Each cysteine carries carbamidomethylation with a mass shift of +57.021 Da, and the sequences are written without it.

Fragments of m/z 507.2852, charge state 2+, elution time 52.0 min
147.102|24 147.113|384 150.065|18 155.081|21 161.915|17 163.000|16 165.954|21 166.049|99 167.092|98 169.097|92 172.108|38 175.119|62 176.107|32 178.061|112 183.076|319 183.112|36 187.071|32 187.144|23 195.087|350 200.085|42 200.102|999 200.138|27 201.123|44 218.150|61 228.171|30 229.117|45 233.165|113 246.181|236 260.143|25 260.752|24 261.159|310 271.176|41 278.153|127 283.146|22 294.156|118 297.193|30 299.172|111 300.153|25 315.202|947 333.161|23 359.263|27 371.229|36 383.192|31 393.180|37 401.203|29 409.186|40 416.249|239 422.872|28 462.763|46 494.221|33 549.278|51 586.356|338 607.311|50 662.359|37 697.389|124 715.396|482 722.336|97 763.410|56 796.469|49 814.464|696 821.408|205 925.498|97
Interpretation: AQVEGLTPAK (very high)
PTMs: none
Monoisotopic mass: 1012.5553 Da
Precursor error: +0.5 ppm
Backbone bonds with an ion: 7 of 9
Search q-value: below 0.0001
Measured neutral mass: 1012.556 Da
Interpreted peaks: 147.113 -> y1; 218.150 -> y2; 315.202 -> y3; 416.249 -> y4; 586.356 -> y6; 715.396 -> y7; 814.464 -> y8; 200.102 -> b2; 299.172 -> b3; 200.138 -> y2-H2O; 201.123 -> y2-NH3; 297.193 -> y3-H2O; 697.389 -> y7-H2O; 925.498 -> y9-NH3; 462.763 -> y9-H2O++; 183.076 -> b2-NH3; 172.108 -> a2; 271.176 -> a3; 169.097 -> PA internal; 187.071 -> EG internal; 229.117 -> VE internal; 300.153 -> EGL internal; 401.203 -> EGLT internal
Probably co-isolated: GHVDLTDMK (2+), giving 195.087 -> b2; 278.153 -> y2; 294.156 -> b3; 393.180 -> y3; 607.311 -> y5; 722.336 -> y6; 821.408 -> y7

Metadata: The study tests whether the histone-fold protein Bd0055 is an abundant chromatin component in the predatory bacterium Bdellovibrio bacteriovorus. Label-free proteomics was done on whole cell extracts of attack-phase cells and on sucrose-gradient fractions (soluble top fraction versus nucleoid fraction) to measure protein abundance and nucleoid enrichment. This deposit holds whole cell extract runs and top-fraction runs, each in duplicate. Sample conditions: organism: Bdellovibrio bacteriovorus; material: cells; extract: whole cell extract; method: Q Exactive, HCD, 120 min gradient. The peptides come from proteins digested with trypsin. Fragmentation: HCD.